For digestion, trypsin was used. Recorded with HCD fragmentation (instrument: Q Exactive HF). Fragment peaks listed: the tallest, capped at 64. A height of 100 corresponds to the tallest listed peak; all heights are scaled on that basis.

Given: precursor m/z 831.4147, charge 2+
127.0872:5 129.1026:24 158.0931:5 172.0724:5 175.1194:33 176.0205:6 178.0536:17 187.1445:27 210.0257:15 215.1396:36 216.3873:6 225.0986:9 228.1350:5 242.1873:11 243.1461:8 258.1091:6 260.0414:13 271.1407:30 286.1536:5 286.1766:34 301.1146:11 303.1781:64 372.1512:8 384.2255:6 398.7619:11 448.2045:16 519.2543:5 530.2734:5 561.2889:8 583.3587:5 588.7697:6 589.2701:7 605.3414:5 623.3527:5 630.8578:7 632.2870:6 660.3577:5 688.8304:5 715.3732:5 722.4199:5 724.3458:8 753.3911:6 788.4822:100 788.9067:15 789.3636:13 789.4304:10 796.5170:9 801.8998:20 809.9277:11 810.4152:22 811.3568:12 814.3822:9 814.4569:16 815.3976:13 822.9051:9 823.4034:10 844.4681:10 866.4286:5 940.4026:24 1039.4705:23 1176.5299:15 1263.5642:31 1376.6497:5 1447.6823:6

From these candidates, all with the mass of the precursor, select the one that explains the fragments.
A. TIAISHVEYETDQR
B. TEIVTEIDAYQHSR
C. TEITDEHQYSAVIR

Answer: A

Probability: 0.99
Annotation:
- 158.0931: y1-NH3
- 175.1194: y1
- 187.1445: a2
- 215.1396: b2
- 225.0986: SH internal
- 286.1536: y2-NH3
- 286.1766: b3
- 303.1781: y2
- 519.2543: y4
- 588.7697: y9++
- 589.2701: y9++ 13C
- 605.3414: b6-H2O
- 623.3527: b6
- 632.2870: y10++
- 688.8304: y11++
- 722.4199: b7
- 724.3458: y12++
- 811.3568: y6
- 822.9051: precursor-NH3++
- 823.4034: precursor-NH3++ 13C
- 940.4026: y7
- 1039.4705: y8
- 1176.5299: y9
- 1263.5642: y10
- 1376.6497: y11
- 1447.6823: y12